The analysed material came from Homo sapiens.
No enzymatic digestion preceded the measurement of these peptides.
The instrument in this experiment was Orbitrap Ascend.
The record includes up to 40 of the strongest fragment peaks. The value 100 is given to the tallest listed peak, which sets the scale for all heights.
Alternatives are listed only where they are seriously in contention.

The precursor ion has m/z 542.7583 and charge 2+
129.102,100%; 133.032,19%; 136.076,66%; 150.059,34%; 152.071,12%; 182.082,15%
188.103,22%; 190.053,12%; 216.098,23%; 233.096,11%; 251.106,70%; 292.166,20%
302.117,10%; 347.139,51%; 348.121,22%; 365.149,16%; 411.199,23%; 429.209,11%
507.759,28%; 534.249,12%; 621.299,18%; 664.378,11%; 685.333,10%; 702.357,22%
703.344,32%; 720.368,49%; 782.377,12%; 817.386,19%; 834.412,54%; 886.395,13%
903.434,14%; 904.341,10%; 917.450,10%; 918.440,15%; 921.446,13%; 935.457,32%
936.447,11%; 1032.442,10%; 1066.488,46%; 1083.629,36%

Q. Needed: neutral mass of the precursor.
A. (m/z − 1.00728) × 2 = 1083.502 Da.

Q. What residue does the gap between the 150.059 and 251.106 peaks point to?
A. With a residue mass of 101.048, threonine (T) matches the gap of 101.047.

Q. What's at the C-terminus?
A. Methionine, symbol M.

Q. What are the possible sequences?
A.
1. YKNNTVNTM (99%)

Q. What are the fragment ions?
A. 136.076 -> Y immonium | 150.059 -> y(1) | 188.103 -> NT-CO internal | 216.098 -> NT internal | 233.096 -> y(2)-H2O | 251.106 -> y(2) | 292.166 -> b(2) | 347.139 -> y(3)-H2O | 348.121 -> y(3)-NH3 | 365.149 -> y(3) | 429.209 -> NNTV internal | 534.249 -> precursor-NH3++ | 621.299 -> b(5) | 702.357 -> b(6)-H2O | 703.344 -> b(6)-NH3 | 720.368 -> b(6) | 817.386 -> b(7)-NH3 | 834.412 -> b(7) | 903.434 -> y(8)-H2O | 917.450 -> b(8)-H2O | 918.440 -> b(8)-NH3 | 921.446 -> y(8) | 935.457 -> b(8)

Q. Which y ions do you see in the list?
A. y1, y2, y3 and y8.